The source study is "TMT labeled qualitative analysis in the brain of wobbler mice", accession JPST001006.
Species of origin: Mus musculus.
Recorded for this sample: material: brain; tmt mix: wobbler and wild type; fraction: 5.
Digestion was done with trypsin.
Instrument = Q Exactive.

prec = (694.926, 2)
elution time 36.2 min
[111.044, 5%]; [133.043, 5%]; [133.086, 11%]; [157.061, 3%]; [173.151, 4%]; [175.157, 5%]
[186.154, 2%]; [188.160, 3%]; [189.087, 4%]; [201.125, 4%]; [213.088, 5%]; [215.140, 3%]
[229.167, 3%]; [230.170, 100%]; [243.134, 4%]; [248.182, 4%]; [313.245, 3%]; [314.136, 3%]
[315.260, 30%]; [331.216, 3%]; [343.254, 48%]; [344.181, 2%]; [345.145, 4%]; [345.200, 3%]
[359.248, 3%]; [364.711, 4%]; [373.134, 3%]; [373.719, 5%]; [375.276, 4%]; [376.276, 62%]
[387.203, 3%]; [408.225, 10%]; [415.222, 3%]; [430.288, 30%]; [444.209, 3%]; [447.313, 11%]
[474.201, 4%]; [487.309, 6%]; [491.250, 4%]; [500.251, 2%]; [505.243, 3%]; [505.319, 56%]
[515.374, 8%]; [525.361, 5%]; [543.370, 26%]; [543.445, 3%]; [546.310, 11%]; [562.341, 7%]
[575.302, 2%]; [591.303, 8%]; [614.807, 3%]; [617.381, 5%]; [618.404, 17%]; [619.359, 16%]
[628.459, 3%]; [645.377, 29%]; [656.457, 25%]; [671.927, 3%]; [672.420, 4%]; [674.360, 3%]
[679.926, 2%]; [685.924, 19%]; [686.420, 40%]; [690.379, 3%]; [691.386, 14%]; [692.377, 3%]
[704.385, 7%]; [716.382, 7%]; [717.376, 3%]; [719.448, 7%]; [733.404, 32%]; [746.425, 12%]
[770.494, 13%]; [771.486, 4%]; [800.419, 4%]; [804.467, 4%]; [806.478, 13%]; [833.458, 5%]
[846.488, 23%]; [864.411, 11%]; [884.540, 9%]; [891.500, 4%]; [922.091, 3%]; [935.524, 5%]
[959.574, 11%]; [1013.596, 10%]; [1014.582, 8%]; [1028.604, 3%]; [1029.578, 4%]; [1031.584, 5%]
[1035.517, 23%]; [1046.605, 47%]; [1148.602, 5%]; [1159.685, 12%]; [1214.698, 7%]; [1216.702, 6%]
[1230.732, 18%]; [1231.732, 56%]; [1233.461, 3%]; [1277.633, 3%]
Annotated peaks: y1 +K(tmt) 376.276; y2 +E 505.319; y3 +N 619.359; y4 +N 733.404; y5 +L 846.488; y6 +L 959.574; y7 +S 1046.605; b1 +(tmt)-I 343.254; b2 +S 430.288; b3 +L 543.370; b4 +L 656.457; b5 +N 770.494; b6 +N 884.540; y1-NH3 359.248; y2-H2O 487.309; y4-NH3 716.382; y7-NH3 1029.578; b3-H2O 525.361; a1 315.260; a3 515.374; a4 628.459; prec-H2O++ 685.924; prec-NH3++ 686.420; internal SL 201.125; tag ion 230.170
ID: (tmt)-ISLLNNEK(tmt)
Confidence: very high, 99%
Calculated monoisotopic mass: 1387.8441 Da
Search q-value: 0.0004
Protein's organism: Mus musculus
Neutral mass: 1387.837 Da